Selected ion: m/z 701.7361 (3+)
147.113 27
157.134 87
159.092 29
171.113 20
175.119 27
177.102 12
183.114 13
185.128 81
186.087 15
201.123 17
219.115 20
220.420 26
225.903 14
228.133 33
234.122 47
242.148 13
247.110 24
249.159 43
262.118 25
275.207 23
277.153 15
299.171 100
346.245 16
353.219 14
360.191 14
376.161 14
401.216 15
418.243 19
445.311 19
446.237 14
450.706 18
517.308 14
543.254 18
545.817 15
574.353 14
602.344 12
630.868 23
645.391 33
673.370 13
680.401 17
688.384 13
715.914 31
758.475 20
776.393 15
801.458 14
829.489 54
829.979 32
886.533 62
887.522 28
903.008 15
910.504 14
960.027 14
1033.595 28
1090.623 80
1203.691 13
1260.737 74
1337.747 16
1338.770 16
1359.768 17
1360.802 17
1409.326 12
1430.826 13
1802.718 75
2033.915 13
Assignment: LANFGGLAVGLGFGALAEVAKK
Est. probability: 99%
Modified residues: none; Molecular formula: C98H159N25O26; Calculated mass: 2102.1888 Da; Mass error: -1.1 ppm; Intensity explained: 66%; Backbone bonds with an ion: 17 of 21; Protein's organism: Homo sapiens; Observed mass: 2102.186 Da; Order not fixed by the main ion series: L1-A2, G5-L7, G14-A15
Peak labels:
147.113 27 y1
157.134 87 a2
159.092 29 ?
171.113 20 GL internal
175.119 27 ?
177.102 12 ?
183.114 13 ?
185.128 81 b2
186.087 15 AN internal
201.123 17 ?
219.115 20 ?
220.420 26 ?
225.903 14 ?
228.133 33 GGL internal
234.122 47 NF-CO internal
242.148 13 GLA internal
247.110 24 ?
249.159 43 ?
262.118 25 NF internal
275.207 23 y2
277.153 15 ?
299.171 100 b3
346.245 16 y3
353.219 14 ?
360.191 14 ?
376.161 14 NFGG internal
401.216 15 ?
418.243 19 a4
445.311 19 y4
446.237 14 b4
450.706 18 ?
517.308 14 y10++
543.254 18 b6-NH3
545.817 15 y11++
574.353 14 y5
602.344 12 y19+++
630.868 23 y13++
645.391 33 y6
673.370 13 b7
680.401 17 y14++
688.384 13 ?
715.914 31 y15++
758.475 20 y7
776.393 15 ?
801.458 14 ?
829.489 54 y18++
829.979 32 ?
886.533 62 y9
887.522 28 ?
903.008 15 y19++
910.504 14 ?
960.027 14 y20++
1033.595 28 y10
1090.623 80 y11
1203.691 13 y12
1260.737 74 y13
1337.747 16 ?
1338.770 16 ?
1359.768 17 ?
1360.802 17 ?
1409.326 12 ?
1430.826 13 y15
1802.718 75 ?
2033.915 13 ?

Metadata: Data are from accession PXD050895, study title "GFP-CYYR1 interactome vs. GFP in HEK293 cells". Organism of origin: Homo sapiens. Recorded for this sample: strain: HEK293; material: cell lysate; extract: GFP-Trap affinity pull-down. Protease used: trypsin. Spectra were recorded on Q Exactive HF-X using HCD fragmentation.